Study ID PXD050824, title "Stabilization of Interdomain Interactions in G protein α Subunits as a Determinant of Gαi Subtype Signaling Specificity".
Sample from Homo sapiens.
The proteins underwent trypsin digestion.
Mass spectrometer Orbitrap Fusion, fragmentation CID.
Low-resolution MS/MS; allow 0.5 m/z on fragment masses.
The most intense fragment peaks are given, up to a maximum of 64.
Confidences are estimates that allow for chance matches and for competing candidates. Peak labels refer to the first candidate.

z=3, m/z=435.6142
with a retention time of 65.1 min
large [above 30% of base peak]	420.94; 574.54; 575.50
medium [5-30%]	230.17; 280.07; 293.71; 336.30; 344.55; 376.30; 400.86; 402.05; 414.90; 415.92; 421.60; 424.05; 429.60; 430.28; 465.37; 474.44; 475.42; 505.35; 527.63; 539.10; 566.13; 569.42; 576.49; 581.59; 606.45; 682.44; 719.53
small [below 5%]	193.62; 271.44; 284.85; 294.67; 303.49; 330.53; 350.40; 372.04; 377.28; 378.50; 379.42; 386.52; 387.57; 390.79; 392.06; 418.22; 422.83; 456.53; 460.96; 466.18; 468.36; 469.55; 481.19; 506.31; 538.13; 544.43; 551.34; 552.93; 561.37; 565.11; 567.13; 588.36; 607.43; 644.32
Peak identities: 376.30 -> y1; 429.60 -> p-H2O³⁺; 505.35 -> y2; 606.45 -> y3; 569.42 -> b3-NH3; 465.37 -> b6²⁺; 719.53 -> y4; 377.28 -> y1 13C; 506.31 -> y2 13C; 607.43 -> y3 13C
Proposed sequence: [TMT6plex]-RVTITEK[TMT6plex]
Est. probability: 0.95
PTMs: a TMT 6/10/11-plex tag on the N-terminus and a TMT 6/10/11-plex tag on K7
Monoisotopic mass: 1303.8229 Da
Mass error: -1.7 ppm
Bonds covered: 4 of 6
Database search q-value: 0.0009
Protein's organism: Homo sapiens
Neutral mass: 1303.821 Da
Stretches of unproven order: R1-T3